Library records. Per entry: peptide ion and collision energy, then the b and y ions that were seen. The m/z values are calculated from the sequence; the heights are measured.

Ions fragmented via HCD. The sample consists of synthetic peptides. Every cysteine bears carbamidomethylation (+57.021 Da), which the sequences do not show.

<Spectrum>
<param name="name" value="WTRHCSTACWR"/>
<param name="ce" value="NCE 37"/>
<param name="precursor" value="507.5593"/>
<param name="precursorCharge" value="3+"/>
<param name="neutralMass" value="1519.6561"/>
<m_z>175.119 261.118 291.151 361.198 371.166 414.682 444.235 521.229 539.221 581.294 592.266 617.272 667.796 693.314 780.346 940.376 1077.435</m_z>
<i>66 5 19 24 8 4 31 50 12 23 72 19 100 55 55 25 15</i>
<ion>"y1" "y3 2+" "b4 2+" "y2" "b5 2+" "b6 2+" "b3" "y3" "y8 2+" "b4" "y4" "y9 2+" "y10 2+" "y5" "y6" "y7" "y8"</ion>
</Spectrum>

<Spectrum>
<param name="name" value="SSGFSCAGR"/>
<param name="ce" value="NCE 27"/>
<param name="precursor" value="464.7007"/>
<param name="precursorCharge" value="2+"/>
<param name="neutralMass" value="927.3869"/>
<m_z>175.071 175.119 232.093 232.140 275.624 303.178 349.158 377.669 379.161 421.185 463.208 466.193 550.240 697.309 754.330 841.362</m_z>
<i>29 2 10 7 4 10 8 3 4 8 25 1 100 24 78 4</i>
<ion>"b2" "y1" "b3" "y2" "y5 2+" "y3" "y6 2+" "y7 2+" "b4" "y8 2+" "y4" "b5" "y5" "y6" "y7" "y8"</ion>
</Spectrum>

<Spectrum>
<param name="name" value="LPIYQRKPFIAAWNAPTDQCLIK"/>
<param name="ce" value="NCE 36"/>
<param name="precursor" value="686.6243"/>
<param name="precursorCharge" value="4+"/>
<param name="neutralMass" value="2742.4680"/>
<m_z>147.113 211.144 260.197 324.228 373.281 487.292 487.752 523.271 533.312 572.337 628.879 661.370 664.398 699.916 771.451 776.397 792.956 849.978 877.445 885.496 899.546 974.498 1045.535 1143.667 1159.578 1256.751 1327.788 1398.826</m_z>
<i>26 67 13 13 8 7 46 2 19 9 8 25 11 38 16 32 17 29 48 8 9 100 7 4 2 2 3 3</i>
<ion>"y1" "b2" "y2" "b3" "y3" "b4" "y8 2+" "y9 2+" "y4" "b9 2+" "b10 2+" "y5" "b11 2+" "b12 2+" "b6" "y6" "b13 2+" "b14 2+" "y7" "b15 2+" "b7" "y8" "y9" "b9" "y10" "b10" "b11" "b12"</ion>
</Spectrum>